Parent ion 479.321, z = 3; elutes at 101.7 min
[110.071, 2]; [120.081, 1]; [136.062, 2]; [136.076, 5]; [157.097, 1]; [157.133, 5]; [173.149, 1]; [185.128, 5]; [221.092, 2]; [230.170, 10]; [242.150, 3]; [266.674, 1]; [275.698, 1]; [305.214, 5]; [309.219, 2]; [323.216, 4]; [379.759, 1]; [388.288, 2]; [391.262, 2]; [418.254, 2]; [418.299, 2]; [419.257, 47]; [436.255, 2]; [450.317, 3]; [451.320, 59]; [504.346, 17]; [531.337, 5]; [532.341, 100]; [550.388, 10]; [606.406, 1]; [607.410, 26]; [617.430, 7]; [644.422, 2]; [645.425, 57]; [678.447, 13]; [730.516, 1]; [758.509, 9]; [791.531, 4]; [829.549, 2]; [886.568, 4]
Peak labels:
y(1) +K(tmtpro): 451.320
y(2) +V: 550.388
y(2)^2: 275.698
y(3) +G: 607.410
y(4) +A: 678.447
y(5) +L: 791.531
b(1) +(tmtpro)-N: 419.257
b(2) +L: 532.341
b(3) +I: 645.425
b(4) +L: 758.509
b(5) +A: 829.549
b(6) +G: 886.568
a(1): 391.262
a(2): 504.346
a(3): 617.430
a(4): 730.516
internal-GV: 157.097
internal-LA-CO: 157.133
internal-LA: 185.128
internal-LAG: 242.150
intact tag: 305.214
Call: (tmtpro)-NLILAGVK(tmtpro)
Estimated confidence: 0.99
Other possibilities: none found
Molecular formula: C54[13C]14H120N12[15N]4O16 | Theoretical neutral mass: 1434.9419 Da | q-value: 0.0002 | Protein match: SUMO-activating enzyme subunit 1 (SAE1, Q9UBE0) | Taxon: Homo sapiens | Measured neutral mass: 1434.941 Da | Stretches of unproven order: none

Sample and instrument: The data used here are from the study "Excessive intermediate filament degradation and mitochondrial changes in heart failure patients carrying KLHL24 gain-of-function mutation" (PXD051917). Species: Homo sapiens. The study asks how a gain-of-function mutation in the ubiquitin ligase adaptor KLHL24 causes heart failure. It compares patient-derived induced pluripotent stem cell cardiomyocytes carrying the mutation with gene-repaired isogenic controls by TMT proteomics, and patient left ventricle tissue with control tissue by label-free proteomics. Digestion enzyme: trypsin. Fragmentation was carried out by HCD, with Orbitrap Exploris 480 as the instrument.